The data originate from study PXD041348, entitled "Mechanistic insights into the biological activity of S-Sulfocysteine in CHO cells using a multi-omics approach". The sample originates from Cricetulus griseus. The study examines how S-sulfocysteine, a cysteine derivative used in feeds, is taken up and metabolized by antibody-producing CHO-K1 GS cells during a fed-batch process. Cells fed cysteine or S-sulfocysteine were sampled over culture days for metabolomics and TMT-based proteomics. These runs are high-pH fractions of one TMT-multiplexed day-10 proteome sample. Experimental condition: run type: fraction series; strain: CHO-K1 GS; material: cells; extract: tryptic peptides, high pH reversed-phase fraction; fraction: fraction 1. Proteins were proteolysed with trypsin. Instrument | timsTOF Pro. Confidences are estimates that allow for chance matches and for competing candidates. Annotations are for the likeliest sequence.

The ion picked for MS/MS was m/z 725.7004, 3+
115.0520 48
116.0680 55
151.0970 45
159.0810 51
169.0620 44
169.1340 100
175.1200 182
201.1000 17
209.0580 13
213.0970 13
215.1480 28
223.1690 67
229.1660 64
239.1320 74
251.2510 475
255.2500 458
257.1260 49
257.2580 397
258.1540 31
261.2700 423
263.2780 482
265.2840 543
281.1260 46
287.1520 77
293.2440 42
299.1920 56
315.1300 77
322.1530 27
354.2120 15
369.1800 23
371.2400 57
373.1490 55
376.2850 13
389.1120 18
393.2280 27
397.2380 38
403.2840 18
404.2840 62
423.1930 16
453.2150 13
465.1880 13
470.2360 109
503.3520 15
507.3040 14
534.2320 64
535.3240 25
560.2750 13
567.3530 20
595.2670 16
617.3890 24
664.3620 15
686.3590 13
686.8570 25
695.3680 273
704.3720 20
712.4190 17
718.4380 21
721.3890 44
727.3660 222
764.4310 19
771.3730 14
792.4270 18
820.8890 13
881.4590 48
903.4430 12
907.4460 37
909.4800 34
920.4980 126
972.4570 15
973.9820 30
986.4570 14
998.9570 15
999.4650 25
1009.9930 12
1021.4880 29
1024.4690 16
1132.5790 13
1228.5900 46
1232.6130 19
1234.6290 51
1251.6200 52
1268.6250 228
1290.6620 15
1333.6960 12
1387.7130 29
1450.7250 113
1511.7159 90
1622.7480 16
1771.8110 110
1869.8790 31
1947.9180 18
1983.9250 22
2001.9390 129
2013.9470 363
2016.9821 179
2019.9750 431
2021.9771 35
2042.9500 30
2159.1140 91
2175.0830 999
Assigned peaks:
175.1200	y1+ +R
371.2400	y3+ +PV
712.4190	y6+ +QGR
1268.6250	y12+
1511.7159	y15+ +GAD
820.8890	y16++ +E
1771.8110	y17+ +M
404.2840	b1+ +(tmtpro)-V
535.3240	b2+ +M
664.3620	b3+ +E
721.3890	b4+ +G
792.4270	b5+ +A
907.4460	b6+ +D
1021.4880	b7+ +N
354.2120	y3-NH3+
881.4590	y8-NH3+
1251.6200	y12-NH3+
1622.7480	y16-H2O+
1983.9250	b17-NH3+
376.2850	a1+
764.4310	a5+
2175.0830	prec+
Sequence: (tmtpro)-VMEGADNQGAGEQGRPVR
Probability: 90%
Also possible: none in contention
Molecular formula: C82[13C]7H148N28[15N]2O31S | Precursor mass error: -1.3 ppm | Cleavages seen: 10 of 17 | Measured neutral mass: 2174.079 Da | Peptide ends: one end was not made by the enzyme